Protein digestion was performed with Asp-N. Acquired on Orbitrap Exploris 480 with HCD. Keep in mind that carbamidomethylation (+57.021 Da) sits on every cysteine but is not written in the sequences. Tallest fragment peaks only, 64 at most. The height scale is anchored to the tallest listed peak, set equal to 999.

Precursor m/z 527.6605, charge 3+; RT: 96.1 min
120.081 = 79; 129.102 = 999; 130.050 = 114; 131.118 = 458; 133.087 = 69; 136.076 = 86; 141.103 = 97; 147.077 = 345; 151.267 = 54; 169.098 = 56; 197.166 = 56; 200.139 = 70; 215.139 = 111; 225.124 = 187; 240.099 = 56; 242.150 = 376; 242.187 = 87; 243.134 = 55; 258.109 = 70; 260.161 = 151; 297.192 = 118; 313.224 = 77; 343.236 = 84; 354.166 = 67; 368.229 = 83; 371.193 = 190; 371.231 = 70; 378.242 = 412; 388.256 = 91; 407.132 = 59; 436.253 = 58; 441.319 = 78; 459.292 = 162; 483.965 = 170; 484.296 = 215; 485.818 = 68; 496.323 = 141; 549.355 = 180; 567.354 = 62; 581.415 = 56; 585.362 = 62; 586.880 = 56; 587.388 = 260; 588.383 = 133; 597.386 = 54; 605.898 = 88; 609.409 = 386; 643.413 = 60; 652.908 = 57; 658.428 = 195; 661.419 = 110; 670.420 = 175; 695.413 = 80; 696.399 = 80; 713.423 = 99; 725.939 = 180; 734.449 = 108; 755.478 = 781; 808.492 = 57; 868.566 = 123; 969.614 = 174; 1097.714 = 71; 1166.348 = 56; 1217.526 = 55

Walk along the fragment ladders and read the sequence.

Precursor m/z = 527.6605, charge = 3+, neutral mass = 1579.960 Da.

y series (read from the C-terminus; start 19.018, water plus a proton):
y1 147.077: +128.059 = Q
y2 260.161: +113.084 = L/I
y3 388.256: +128.095 = K
y4 459.292: +71.036 = A
y5 587.388: +128.096 = K
y6 658.428: +71.040 = A
y7 755.478: +97.050 = P
y8 868.566: +113.088 = L/I
y9 969.614: +101.048 = T
y10 1097.714: +128.100 = K
From the last y ion to the intact peptide (MH+): 483.25 = unidentified residues

b ions: N-terminus first, starting mass one proton (1.007):
b2 242.150: +241.143 = a gap that may be L/I + Q (this step gives no order)
b3 371.193: +129.043 = E
b? 713.423: +342.230 = unidentified residues

From b 371.193, y 1097.714 and the neutral mass: 113.07 = L/I

So far the sequence reads (241.143 Da)ELKTLPAKAKLQ, with masses in place of the unread parts. L is written for L/I.

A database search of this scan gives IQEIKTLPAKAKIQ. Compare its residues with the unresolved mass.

IQ weighs 241.143, for the gap of 241.143.
Whole peptide: calculated 1579.966 Da, measured 1579.960.

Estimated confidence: 0.99
Explained peaks:
130.050 → y1-NH3+
141.103 → internal PA-CO
147.077 → y1+
169.098 → internal PA
200.139 → internal AK
215.139 → internal TL
225.124 → b2-NH3+
240.099 → internal QE-H2O
242.150 → b2+
242.187 → internal IK
243.134 → y2-NH3+
258.109 → internal QE
260.161 → y2+
297.192 → internal PAK
313.224 → internal AKI
343.236 → internal IKT
354.166 → b3-NH3+
368.229 → internal PAKA
371.193 → b3+
371.231 → y3-NH3+
378.242 → y7++
388.256 → y3+
441.319 → internal KAKI
459.292 → y4+
496.323 → internal PAKAK
549.355 → y10++
587.388 → y5+
597.386 → y11-NH3++
605.898 → y11++
609.409 → internal PAKAKI
652.908 → b12-NH3++
658.428 → y6+
661.419 → b12++
670.420 → y12++
695.413 → b6-H2O+
696.399 → b6-NH3+
713.423 → b6+
725.939 → y13-NH3++
734.449 → y13++
755.478 → y7+
808.492 → b7-H2O+
868.566 → y8+
969.614 → y9+
1097.714 → y10+